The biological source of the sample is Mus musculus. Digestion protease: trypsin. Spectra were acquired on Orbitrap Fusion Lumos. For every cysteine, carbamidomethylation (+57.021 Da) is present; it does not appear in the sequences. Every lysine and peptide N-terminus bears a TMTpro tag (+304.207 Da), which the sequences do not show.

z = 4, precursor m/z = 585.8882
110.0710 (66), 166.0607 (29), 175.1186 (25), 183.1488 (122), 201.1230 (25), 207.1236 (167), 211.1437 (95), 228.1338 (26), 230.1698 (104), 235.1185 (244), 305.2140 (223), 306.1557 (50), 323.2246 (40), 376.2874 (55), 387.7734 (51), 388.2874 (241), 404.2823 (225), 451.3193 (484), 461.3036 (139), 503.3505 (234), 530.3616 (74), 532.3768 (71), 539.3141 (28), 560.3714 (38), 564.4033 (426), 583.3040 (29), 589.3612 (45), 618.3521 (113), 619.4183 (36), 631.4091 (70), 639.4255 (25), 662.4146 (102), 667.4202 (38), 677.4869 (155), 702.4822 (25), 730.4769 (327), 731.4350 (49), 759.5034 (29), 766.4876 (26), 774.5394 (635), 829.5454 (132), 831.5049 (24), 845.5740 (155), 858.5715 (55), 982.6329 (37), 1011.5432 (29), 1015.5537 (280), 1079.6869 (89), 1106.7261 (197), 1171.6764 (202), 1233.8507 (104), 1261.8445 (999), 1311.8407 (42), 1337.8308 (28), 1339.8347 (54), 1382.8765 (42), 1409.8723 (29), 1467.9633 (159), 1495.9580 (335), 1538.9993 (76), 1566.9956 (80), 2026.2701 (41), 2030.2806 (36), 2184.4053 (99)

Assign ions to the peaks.
* 451.32 = y1 +K
* 564.40 = y2 +I
* 677.49 = y3 +L
* 774.54 = y4 +P
* 387.77 = y4^2
* 845.57 = y5 +A
* 982.63 = y6 +H
* 1079.69 = y7 +P
* 404.28 = b1 +V
* 503.35 = b2 +V
* 631.41 = b3 +Q
* 730.48 = b4 +V
* 829.55 = b5 +V
* 1261.84 = b6 +K
* 1495.96 = b8 +PH
* 1567.00 = b9 +A
* 376.29 = a1
* 702.48 = a4
* 1233.85 = a6
* 1467.96 = a8
* 1539.00 = a9
* 183.15 = int(PL-28)
* 207.12 = int(PH-28)
* 211.14 = int(PL)
* 228.13 = int(VQ)
* 235.12 = int(PH)
* 306.16 = int(PHA)
* 530.36 = int(KP)
* 532.38 = int(VK)
* 667.42 = int(KPH)
* 759.50 = int(QVVK)
* 766.49 = int(VKPH)
* 110.07 = immonium H
* 305.21 = cleaved tag

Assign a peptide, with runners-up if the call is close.
* VVQVVKPHAPLIK	0.99

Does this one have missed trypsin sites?
Missed cleavages: none.

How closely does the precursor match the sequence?
The mass error is -0.1 ppm, as the calculated m/z is 585.8882.

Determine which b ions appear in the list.
b1, b2, b3, b4, b5, b6, b8 and b9.

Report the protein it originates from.
Alpha-ketoglutarate dehydrogenase component 4 (Kgd4, Q9CQX8), residues 11 to 23; it is shared, with other genes numbering 1.